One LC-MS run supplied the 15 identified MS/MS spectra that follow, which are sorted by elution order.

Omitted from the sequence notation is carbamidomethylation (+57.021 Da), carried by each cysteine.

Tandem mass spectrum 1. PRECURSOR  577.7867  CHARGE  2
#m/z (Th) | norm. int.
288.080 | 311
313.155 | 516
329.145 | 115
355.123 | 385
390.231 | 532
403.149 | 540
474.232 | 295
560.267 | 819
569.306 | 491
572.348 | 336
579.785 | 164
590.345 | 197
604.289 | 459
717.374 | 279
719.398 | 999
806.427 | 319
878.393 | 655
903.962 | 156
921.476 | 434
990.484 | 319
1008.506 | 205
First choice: FSNSESLGSVK
Confidence: high
Fragment assignments: 390.231 y4; 572.348 y6-H2O; 590.345 y6; 719.398 y7; 806.427 y8; 990.484 y10-NH3

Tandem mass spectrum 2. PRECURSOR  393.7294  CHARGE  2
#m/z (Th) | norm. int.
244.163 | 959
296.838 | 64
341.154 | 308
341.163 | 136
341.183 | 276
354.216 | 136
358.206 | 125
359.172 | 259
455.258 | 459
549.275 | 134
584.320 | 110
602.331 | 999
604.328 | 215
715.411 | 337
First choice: AIFPNPK
Confidence: very high
Fragment assignments: 244.163 y2; 341.183 y3-NH3; 358.206 y3; 359.172 FPN internal; 455.258 y4; 602.331 y5; 715.411 y6

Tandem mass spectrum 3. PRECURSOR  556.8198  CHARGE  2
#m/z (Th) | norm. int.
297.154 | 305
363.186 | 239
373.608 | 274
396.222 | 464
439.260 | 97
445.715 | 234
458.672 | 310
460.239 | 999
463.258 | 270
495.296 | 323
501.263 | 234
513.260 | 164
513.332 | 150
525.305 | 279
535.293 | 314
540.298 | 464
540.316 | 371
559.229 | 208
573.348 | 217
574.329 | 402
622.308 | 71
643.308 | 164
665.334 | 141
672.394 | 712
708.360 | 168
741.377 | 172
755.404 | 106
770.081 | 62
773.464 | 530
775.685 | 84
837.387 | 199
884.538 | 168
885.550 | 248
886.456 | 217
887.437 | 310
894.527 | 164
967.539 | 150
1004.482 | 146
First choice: GGNLVVIPSEK
Confidence: very high
Fragment assignments: 363.186 y3; 460.239 y4; 540.316 b6; 672.394 y6; 884.538 y8

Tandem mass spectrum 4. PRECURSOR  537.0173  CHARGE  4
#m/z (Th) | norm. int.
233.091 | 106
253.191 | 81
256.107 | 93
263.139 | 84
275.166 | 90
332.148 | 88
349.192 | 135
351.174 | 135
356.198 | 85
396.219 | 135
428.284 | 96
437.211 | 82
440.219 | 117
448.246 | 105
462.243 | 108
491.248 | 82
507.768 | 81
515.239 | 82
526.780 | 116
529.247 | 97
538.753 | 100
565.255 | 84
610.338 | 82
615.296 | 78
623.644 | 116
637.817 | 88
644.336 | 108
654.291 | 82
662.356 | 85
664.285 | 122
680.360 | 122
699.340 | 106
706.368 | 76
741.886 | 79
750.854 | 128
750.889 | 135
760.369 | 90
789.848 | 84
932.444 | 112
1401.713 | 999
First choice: YNGFYVGGHVGADKYELQK
Confidence: high
Fragment assignments: 263.139 YV internal; 275.166 y2; 351.174 VGGH internal; 396.219 y6-NH3^2; 462.243 y7^2; 538.753 b10-H2O^2; 644.336 y11^2; 662.356 y5-H2O; 680.360 y5; 741.886 y14-H2O^2; 750.889 y14^2; 1401.713 y13

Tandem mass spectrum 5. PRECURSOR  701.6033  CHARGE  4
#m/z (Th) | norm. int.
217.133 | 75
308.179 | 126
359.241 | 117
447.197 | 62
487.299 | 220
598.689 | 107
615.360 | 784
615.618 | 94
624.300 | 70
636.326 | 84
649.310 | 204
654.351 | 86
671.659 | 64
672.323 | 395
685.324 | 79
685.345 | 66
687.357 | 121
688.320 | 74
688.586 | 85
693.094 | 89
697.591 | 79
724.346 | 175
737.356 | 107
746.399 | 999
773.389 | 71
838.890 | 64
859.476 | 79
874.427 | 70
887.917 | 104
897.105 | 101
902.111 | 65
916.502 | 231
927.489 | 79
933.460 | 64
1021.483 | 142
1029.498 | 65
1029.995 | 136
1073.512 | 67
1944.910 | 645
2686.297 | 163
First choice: VSENLKDNTGKEAWNSNGLMQQAIR
Confidence: high
Fragment assignments: 308.179 y5^2; 359.241 y3; 487.299 y4; 615.360 y5; 654.351 b6-NH3; 746.399 y6; 859.476 y7; 902.111 y24^3; 916.502 y8; 1029.498 b19^2; 1029.995 b19^2 iso1; 1944.910 b18; 2686.297 y24-H2O

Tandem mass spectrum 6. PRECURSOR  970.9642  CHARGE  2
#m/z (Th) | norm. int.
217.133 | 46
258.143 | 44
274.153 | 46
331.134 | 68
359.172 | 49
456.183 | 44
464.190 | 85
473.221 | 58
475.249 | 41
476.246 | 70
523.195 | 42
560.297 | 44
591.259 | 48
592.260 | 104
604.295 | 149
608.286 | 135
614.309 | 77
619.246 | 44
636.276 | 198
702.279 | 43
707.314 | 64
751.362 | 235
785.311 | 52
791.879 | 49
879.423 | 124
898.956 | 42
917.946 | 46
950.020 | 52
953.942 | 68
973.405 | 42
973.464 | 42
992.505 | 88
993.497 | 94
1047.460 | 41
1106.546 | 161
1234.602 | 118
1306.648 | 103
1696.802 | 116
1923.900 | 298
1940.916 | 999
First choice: LMNNYAQNLQFEEAQK
Confidence: very high
Fragment assignments: 217.133 a2; 258.143 y2-NH3; 359.172 b3; 456.183 b4-NH3; 473.221 b4; 475.249 y4; 523.195 MNNY internal; 604.295 y5; 608.286 a5; 619.246 b5-NH3; 636.276 b5; 707.314 b6; 751.362 y6; 791.879 y13^2; 879.423 y7; 992.505 y8; 1106.546 y9; 1234.602 y10; 1696.802 y14; 1940.916 prec

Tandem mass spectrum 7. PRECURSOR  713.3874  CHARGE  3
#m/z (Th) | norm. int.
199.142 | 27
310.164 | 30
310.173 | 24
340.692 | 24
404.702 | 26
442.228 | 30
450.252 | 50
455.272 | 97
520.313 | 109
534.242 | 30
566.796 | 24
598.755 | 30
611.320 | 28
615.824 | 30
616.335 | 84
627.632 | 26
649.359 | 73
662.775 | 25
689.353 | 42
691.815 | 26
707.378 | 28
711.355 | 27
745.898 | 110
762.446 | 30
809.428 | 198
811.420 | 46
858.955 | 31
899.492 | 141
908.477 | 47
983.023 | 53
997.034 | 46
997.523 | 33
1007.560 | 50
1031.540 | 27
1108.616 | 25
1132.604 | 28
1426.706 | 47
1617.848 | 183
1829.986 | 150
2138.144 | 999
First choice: RQAVPQEVVTMHIEPLYK
Confidence: very high
Fragment assignments: 310.173 y2; 340.692 b6^2; 450.252 y7^2; 455.272 b4; 520.313 y4; 611.320 b11-H2O^2; 615.824 y10^2; 649.359 y5; 707.378 prec-H2O^3; 762.446 y6; 809.428 b7; 899.492 y7; 908.477 b8; 983.023 y17-NH3^2; 1007.560 b9; 1108.616 b10; 2138.144 prec

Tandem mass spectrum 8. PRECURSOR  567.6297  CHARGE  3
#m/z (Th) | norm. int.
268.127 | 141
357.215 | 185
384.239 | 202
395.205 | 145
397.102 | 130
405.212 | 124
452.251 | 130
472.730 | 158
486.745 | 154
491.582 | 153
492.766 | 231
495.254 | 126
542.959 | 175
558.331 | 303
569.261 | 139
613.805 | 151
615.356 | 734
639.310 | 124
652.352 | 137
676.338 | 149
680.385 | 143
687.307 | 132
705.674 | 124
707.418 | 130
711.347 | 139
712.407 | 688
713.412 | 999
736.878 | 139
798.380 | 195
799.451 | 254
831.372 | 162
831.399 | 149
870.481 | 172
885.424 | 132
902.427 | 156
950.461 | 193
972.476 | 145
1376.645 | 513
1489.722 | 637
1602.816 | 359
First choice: GPSSALFGNASPGGVLNR
Confidence: high
Fragment assignments: 492.766 y10^2; 495.254 b6-H2O; 558.331 y5; 615.356 y6; 712.407 y7; 799.451 y8; 831.399 b9; 870.481 y9; 885.424 b10-NH3; 902.427 b10

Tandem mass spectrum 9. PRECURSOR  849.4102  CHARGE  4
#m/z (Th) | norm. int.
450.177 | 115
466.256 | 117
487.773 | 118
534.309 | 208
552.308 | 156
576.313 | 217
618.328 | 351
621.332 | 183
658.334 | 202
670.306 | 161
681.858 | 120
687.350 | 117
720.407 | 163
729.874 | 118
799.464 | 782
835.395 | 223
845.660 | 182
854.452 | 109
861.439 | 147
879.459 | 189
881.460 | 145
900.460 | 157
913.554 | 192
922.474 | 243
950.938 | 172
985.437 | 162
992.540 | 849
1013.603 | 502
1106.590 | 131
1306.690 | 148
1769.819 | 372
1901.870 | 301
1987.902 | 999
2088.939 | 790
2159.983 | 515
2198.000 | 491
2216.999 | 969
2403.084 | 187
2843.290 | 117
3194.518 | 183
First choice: VTITHPETLWGATSMTDEDASKTSDVFTTPR
Confidence: high
Fragment assignments: 487.773 b9-H2O^2; 534.309 b5-H2O; 552.308 b5; 576.313 y10^2; 618.328 b11^2; 621.332 y5; 720.407 y6; 861.439 b8-H2O; 879.459 b8; 922.474 y8; 950.938 y17^2; 985.437 y18-H2O^2; 992.540 b9; 1306.690 b12; 1769.819 y16; 1987.902 y18; 2088.939 y19; 2159.983 y20; 2216.999 y21; 2403.084 y22; 2843.290 y26; 3194.518 y29

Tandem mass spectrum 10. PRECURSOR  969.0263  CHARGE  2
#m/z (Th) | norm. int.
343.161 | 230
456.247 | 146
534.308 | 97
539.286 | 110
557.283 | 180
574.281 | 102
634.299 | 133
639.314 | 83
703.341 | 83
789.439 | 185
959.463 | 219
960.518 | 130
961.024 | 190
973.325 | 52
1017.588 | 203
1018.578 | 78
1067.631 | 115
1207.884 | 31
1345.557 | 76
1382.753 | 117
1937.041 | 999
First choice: EVNITYSLPSSLVQKMK
Confidence: high
Fragment assignments: 343.161 b3; 456.247 b4; 534.308 y4; 539.286 b5-H2O; 557.283 b5; 703.341 b6-NH3; 789.439 y14-NH3^2; 960.518 prec-NH3^2; 961.024 prec-NH3^2 iso1; 1017.588 y9; 1937.041 prec

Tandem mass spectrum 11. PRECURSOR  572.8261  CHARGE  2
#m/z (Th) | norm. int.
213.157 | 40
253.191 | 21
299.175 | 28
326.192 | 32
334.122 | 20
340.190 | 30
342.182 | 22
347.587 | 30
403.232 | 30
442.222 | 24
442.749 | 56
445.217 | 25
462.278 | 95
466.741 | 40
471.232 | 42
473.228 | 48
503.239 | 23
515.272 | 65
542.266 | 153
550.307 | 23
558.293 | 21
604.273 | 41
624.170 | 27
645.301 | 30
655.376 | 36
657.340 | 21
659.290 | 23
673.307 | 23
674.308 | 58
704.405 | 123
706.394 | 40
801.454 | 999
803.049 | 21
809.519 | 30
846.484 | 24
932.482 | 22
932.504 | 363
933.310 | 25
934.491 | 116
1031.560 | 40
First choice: LVMPLEMAIK
Confidence: very high
Fragment assignments: 213.157 b2; 326.192 b3-H2O; 340.190 PLE internal; 462.278 y4; 471.232 MPLE internal; 542.266 PLEMA internal; 704.405 y6; 801.454 y7; 932.504 y8; 1031.560 y9

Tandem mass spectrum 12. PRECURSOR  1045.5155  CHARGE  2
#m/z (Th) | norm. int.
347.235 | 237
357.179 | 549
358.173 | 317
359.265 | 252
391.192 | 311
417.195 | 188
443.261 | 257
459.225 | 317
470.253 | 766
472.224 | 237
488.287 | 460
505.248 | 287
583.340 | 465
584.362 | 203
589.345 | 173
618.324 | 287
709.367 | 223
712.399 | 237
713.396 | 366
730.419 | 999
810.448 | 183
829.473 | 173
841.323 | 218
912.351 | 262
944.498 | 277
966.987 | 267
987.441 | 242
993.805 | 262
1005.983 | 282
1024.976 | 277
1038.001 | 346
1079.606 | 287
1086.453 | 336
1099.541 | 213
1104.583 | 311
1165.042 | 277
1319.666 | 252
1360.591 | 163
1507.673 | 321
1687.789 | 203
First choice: IENIIFPNYYPEFSSEK
Confidence: high
Fragment assignments: 357.179 b3; 470.253 b4; 488.287 NIIF internal; 583.340 b5; 712.399 b6-H2O; 713.396 b6-NH3; 730.419 b6; 810.448 b7-NH3; 1104.583 b9; 1360.591 y11; 1507.673 y12

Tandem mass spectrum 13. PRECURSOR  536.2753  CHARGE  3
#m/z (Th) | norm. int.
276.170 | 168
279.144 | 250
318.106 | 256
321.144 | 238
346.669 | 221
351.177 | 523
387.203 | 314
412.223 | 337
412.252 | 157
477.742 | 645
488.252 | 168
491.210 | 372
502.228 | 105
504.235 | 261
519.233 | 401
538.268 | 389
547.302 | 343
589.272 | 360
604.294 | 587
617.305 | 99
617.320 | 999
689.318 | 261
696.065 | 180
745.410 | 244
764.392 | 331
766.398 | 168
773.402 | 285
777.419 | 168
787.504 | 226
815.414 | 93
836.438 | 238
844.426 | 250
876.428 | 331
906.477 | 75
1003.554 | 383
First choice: IDFDIPAAFAAEAQK
Confidence: high
Fragment assignments: 387.203 PAAF internal; 491.210 b4; 604.294 b5; 617.320 y6; 764.392 y7

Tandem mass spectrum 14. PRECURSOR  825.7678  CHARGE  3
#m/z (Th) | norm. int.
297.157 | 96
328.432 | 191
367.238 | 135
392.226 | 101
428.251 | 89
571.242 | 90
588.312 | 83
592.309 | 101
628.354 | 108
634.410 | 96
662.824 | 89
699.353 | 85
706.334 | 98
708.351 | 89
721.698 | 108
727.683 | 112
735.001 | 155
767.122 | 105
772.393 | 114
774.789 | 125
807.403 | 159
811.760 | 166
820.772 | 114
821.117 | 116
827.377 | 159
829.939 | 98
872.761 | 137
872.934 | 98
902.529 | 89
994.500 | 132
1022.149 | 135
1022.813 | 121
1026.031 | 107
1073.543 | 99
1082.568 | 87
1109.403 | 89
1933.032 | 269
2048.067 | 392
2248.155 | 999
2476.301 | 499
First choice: LNSIDYLLKPIDEDDLEAAVTK
Confidence: high
Fragment assignments: 297.157 b3-H2O; 428.251 b4; 699.353 y13-H2O^2; 706.334 b6; 708.351 y13^2; 772.393 y14^2; 872.934 b15^2; 1933.032 y17; 2048.067 y18; 2248.155 y20

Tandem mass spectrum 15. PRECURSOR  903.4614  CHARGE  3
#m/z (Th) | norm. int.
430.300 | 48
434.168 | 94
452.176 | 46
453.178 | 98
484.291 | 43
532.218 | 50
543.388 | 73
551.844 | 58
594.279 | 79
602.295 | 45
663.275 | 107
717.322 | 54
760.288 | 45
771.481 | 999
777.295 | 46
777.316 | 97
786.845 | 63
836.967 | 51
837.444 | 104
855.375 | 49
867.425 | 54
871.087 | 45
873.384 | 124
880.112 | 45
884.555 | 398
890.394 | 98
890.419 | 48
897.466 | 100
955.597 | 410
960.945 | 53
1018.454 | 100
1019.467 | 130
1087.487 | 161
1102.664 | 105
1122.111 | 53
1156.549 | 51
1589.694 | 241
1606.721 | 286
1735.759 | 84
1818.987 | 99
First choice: YSSNPNNIQSVNSNSFAIPMILGIK
Confidence: high
Fragment assignments: 430.300 y4; 434.168 b4-H2O; 452.176 b4; 543.388 y5; 551.844 y10^2; 663.275 b6; 760.288 b7-NH3; 771.481 y7; 777.316 b7; 836.967 y16-H2O^2; 837.444 y16-NH3^2; 873.384 b8-NH3; 884.555 y8; 890.394 b8; 897.466 prec-H2O^3; 955.597 y9; 1018.454 b9; 1087.487 b10-H2O; 1102.664 y10; 1589.694 b15-NH3; 1606.721 b15; 1735.759 b16-H2O; 1818.987 y17

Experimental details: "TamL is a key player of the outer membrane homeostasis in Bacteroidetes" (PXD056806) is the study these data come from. The sample comes from Flavobacterium johnsoniae. Experimental condition: medium: CYE medium. Digested with trypsin. The instrument was timsTOF Pro.